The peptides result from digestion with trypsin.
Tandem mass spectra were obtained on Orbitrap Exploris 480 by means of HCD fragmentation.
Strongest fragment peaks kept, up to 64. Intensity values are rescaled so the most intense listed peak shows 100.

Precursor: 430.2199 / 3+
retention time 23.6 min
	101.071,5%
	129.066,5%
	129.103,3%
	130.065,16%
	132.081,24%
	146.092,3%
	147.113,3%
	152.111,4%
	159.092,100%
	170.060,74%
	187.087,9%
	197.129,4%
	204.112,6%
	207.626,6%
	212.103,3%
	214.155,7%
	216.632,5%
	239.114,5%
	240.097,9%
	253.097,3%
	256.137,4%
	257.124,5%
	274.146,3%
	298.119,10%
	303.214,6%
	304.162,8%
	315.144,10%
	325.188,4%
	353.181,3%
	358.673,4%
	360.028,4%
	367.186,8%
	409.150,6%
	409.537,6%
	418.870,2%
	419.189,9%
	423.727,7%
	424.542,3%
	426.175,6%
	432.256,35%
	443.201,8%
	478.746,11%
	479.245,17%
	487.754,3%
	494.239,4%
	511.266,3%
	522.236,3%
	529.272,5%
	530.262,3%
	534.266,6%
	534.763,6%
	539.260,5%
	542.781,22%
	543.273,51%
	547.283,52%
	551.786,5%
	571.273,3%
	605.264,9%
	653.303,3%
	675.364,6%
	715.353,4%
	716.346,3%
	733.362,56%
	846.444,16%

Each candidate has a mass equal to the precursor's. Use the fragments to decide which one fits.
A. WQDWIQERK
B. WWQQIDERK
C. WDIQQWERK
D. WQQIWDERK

D fits best.

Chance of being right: 99%
Fragment assignments: y1 at 147.11; y2 at 303.21; y2^2+ at 152.11; y3 at 432.26; y3^2+ at 216.63; y4 at 547.28; y4^2+ at 274.15; y5 at 733.36; y5^2+ at 367.19; y6 at 846.44; y6^2+ at 423.73; y7^2+ at 487.75; y8^2+ at 551.79; b2 at 315.14; b3 at 443.20; y1-H2O at 129.10; y3-H2O^2+ at 207.63; y4-H2O at 529.27; y4-NH3 at 530.26; y5-H2O at 715.35; y5-NH3^2+ at 358.67; y7-H2O^2+ at 478.75; y7-NH3^2+ at 479.25; y8-H2O^2+ at 542.78; y8-NH3^2+ at 543.27; b2-NH3 at 298.12; b3-NH3 at 426.18; b4-NH3 at 539.26; prec-NH3^3+ at 424.54; int(QQ) at 257.12; imm Q at 101.07; imm W at 159.09